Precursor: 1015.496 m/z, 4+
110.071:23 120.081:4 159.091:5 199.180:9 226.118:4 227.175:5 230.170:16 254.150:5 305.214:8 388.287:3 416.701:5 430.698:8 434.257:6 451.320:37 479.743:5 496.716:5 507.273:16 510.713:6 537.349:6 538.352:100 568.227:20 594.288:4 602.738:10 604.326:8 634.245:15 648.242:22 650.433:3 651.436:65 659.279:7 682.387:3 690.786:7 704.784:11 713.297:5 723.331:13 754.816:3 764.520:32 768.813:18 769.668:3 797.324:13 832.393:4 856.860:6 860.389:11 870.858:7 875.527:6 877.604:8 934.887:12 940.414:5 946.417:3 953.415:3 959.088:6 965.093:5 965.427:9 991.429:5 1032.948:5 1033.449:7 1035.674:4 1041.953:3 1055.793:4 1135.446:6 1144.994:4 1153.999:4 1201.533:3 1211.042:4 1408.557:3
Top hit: (tmtpro)-EC(cam)EHC(cam)DC(cam)LQGFQLTHSLGGGTGSGMGTLLISK(tmtpro)
Conf.: secure, 99%
Next best: none found
Chemical formula: C158[13C]14H278N44[15N]4O56S4
Bonds covered: 22 of 31
Organism: Homo sapiens
Observed mass: 4057.955 Da
Assignments:
110.07 immonium H
120.08 immonium F
199.18 internal LL-CO
227.18 internal LL
305.21 intact tag
430.70 b4^2
434.26 b1
451.32 y1
510.71 b5^2
538.35 y2
568.23 b6^2
594.29 b2
648.24 b7^2
651.44 y3
704.78 b8^2
723.33 b3
764.52 y4
768.81 b9^2
769.67 b16^3
797.32 b10^2
832.39 a4
860.39 b4
870.86 b11^2
877.60 y5
934.89 b12^2
965.09 b24^3
965.43 b24^3 iso1
991.43 b13^2
1032.95 b14-H2O^2
1033.45 b14-NH3^2
1035.67 y7
1041.95 b14^2
1135.45 b6
1144.99 b16-H2O^2
1154.00 b16^2
1201.53 b17-H2O^2
1408.56 b8

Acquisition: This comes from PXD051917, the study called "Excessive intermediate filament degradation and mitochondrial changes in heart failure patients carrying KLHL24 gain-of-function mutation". Sample organism: Homo sapiens. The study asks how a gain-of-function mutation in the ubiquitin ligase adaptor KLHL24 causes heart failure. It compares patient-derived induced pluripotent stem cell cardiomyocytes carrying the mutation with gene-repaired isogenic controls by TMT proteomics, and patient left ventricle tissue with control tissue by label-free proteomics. Proteins were subjected to digestion with trypsin. MS2 spectra: HCD, acquired on Orbitrap Exploris 480.